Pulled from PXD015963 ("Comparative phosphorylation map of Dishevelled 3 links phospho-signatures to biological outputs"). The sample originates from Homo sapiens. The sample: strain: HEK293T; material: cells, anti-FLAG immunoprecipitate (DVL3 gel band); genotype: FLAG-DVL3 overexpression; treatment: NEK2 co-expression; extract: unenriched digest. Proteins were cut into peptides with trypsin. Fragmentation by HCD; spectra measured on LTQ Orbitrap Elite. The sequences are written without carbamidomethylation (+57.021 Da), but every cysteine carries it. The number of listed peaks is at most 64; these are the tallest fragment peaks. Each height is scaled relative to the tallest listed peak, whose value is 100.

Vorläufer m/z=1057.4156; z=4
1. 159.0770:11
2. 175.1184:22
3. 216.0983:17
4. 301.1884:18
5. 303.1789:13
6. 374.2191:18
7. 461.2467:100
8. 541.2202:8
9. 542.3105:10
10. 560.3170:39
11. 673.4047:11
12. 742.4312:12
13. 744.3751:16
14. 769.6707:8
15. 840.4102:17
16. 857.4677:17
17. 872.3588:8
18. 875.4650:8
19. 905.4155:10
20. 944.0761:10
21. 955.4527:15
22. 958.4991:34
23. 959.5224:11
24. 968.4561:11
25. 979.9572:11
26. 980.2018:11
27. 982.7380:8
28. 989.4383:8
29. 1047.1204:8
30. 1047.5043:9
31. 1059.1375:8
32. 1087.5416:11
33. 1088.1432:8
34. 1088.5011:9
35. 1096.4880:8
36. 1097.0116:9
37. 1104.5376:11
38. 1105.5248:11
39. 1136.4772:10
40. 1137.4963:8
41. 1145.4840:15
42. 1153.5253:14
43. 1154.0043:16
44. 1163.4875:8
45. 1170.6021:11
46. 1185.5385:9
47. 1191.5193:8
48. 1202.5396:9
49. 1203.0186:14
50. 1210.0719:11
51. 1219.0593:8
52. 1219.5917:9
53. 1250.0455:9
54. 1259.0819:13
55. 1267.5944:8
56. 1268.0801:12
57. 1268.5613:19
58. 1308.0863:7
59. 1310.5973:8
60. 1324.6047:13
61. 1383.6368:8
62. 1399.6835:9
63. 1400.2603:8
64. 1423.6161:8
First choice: TGGIGDSRPPS[Phospho]FHPHAGGGS[Phospho]QENLDNDT[Phospho]ETDS[Phospho]LVSAQR, 0.45; alternatively TGGIGDS[Phospho]RPPSFHPHAGGGS[Phospho]QENLDNDT[Phospho]ETDS[Phospho]LVSAQR, 0.10; alternatively TGGIGDSRPPS[Phospho]FHPHAGGGS[Phospho]QENLDNDT[Phospho]ET[Phospho]DSLVSAQR, 0.10; alternatively TGGIGDS[Phospho]RPPS[Phospho]FHPHAGGGSQENLDNDT[Phospho]ETDS[Phospho]LVSAQR, 0.10
The doubt is over which residue is modified.
Fragment assignments, taking the likeliest candidate:
mz,ion
175.1184,y1
303.1789,y2
374.2191,y3
461.2467,y4
560.3170,y5
673.4047,y6
840.4102,y7
159.0770,b2
216.0983,b3
744.3751,b8
542.3105,y5-H2O
742.4312,y7-H3PO4
958.4991,y9-H3PO4
1087.5416,y10-H3PO4
1268.5613,y11-H3PO4
1096.4880,b22-H3PO4++